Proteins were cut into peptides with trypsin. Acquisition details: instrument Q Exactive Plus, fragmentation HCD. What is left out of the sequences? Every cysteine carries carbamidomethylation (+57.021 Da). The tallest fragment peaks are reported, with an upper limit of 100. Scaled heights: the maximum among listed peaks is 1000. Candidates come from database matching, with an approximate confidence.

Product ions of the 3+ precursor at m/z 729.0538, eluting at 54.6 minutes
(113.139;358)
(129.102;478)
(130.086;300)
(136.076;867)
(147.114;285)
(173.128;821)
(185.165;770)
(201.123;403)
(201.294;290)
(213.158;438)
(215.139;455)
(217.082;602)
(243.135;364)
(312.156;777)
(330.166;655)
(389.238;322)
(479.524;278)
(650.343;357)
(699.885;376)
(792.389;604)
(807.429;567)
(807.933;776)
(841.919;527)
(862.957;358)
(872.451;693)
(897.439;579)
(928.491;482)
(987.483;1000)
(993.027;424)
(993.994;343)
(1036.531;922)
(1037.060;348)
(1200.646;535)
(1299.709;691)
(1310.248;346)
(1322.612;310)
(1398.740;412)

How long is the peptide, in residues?
19 residues long.

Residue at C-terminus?
Lysine [K].

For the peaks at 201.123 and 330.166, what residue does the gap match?
gap=129.043; residue=glutamate (E); residue mass=129.043

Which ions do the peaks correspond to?
129.102 [y1-H2O], 130.086 [y1-NH3], 147.114 [y1], 173.128 [a2], 201.123 [b2], 215.139 [EL-CO internal], 217.082 [SE internal], 243.135 [EL internal], 312.156 [b3-H2O], 330.166 [b3], 389.238 [y3], 650.343 [y11++], 699.885 [y12++], 807.429 [y14++], 807.933 [y14++ isotope], 862.957 [y15-H2O++], 928.491 [y16++], 993.027 [y17++], 1036.531 [y18++], 1200.646 [y10], 1299.709 [y11], 1398.740 [y12]

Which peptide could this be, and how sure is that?
ISELESQVVEMHTSLILEK
ID confidence: 99%

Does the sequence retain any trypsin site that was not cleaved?
None present.

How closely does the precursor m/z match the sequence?
The theoretical m/z is 729.0522, which gives an error of +2.2 ppm.